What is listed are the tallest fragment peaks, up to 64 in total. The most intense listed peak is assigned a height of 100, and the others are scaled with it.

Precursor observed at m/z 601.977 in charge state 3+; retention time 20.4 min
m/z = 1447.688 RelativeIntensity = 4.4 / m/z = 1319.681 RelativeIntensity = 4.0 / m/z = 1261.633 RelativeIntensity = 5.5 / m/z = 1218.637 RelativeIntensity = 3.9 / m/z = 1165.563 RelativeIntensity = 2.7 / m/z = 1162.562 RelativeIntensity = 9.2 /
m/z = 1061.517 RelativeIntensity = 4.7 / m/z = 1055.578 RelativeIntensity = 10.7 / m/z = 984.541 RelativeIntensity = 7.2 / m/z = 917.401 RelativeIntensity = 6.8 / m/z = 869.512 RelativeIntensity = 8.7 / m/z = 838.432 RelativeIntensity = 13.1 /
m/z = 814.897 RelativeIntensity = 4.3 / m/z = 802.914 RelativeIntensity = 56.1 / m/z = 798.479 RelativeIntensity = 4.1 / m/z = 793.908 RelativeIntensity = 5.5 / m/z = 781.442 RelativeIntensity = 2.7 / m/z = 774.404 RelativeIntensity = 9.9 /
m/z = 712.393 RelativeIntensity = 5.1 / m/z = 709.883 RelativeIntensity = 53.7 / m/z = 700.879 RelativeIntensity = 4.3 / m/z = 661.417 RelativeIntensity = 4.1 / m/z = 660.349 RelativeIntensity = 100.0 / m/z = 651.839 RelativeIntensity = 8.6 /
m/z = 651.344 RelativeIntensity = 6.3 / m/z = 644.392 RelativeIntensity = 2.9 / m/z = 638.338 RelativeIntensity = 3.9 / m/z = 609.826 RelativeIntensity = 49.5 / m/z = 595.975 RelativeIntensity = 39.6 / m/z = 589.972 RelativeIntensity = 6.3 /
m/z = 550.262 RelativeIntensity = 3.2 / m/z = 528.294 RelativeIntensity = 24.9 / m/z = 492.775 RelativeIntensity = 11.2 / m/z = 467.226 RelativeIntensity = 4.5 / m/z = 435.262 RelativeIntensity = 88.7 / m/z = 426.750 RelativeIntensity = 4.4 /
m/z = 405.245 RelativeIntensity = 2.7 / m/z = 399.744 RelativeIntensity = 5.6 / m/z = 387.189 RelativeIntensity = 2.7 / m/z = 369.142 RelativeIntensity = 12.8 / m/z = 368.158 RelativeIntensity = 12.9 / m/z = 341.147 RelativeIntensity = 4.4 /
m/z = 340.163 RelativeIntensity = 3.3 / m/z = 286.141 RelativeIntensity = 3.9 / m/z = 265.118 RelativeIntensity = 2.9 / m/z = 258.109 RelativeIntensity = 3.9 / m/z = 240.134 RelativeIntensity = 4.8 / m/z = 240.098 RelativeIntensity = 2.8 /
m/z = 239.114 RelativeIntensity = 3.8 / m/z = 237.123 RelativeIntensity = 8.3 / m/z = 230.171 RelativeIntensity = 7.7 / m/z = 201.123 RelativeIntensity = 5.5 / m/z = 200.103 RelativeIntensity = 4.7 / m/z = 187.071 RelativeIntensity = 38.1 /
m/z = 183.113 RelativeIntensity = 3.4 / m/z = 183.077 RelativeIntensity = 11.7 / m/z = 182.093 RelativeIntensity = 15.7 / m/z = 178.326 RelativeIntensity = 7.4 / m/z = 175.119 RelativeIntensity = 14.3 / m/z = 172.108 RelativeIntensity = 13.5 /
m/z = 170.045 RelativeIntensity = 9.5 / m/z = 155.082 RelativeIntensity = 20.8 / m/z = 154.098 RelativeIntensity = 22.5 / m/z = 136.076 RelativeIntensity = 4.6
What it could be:
  QAGEVTYADAHK[TMT6plex]ER [0.99]
Modifications: a TMT 6/10/11-plex tag on K12
Monoisotopic mass: 1802.9114 Da
Explained intensity: 85%
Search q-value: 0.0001
From protein: Serine/arginine-rich splicing factor 6 (SRSF6, Q13247)
Position in protein: 132-145
Measured neutral mass: 1802.909 Da
Order not fixed by the main ion series: K12-E13
Peak identities: 175.119 y1 +R, 661.417 y3 +K[TMT6plex]E, 798.479 y4 +H, 399.744 y4++, 869.512 y5 +A, 435.262 y5++, 984.541 y6 +D, 492.775 y6++, 1055.578 y7 +A, 528.294 y7++, 1218.637 y8 +Y, 609.826 y8++, 1319.681 y9 +T, 660.349 y9++, 709.883 y10++ +V, 774.404 y11++ +E, 802.914 y12++ +G, 838.432 y13++ +A, 200.103 b2 +QA, 644.392 y3-NH3, 426.750 y5-NH3++, 651.344 y9-H2O++, 651.839 y9-NH3++, 700.879 y10-H2O++, 793.908 y12-H2O++, 182.093 b2-H2O, 183.077 b2-NH3, 239.114 b3-H2O, 240.098 b3-NH3, 368.158 b4-H2O, 369.142 b4-NH3, 467.226 b5-H2O, 917.401 b9-H2O, 172.108 a2, 595.975 parent-H2O+++, 183.113 int(VT-H2O), 187.071 int(GE), 201.123 int(VT), 237.123 int(TY-CO), 258.109 int(AGE), 265.118 int(TY), 286.141 int(GEV), 387.189 int(GEVT), 136.076 imm(Y), 230.171 cleaved tag

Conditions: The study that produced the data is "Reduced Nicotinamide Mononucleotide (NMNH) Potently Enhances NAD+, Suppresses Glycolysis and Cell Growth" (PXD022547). organism=Homo sapiens. The sample: material: cultured cells. Digestion of the proteins employed trypsin. Spectra were recorded on Orbitrap Fusion Lumos using HCD fragmentation.